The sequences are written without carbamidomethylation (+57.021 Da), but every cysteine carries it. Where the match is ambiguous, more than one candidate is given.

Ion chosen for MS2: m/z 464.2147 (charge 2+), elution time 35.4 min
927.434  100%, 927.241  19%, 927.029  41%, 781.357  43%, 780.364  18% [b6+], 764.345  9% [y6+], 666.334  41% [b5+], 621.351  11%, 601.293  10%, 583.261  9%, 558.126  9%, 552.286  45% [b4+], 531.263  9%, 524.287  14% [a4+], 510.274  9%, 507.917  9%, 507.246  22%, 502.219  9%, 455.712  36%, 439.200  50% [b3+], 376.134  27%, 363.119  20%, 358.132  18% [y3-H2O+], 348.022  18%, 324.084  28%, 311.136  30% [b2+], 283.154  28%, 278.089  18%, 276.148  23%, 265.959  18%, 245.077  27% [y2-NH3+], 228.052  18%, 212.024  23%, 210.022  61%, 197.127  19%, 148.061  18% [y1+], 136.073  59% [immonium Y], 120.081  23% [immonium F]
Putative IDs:
1) YFQLNNE, 98%
Mods: none
Elemental formula: C42H58N10O14
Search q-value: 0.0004
Order taken from the database: none

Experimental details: enzyme=trypsin.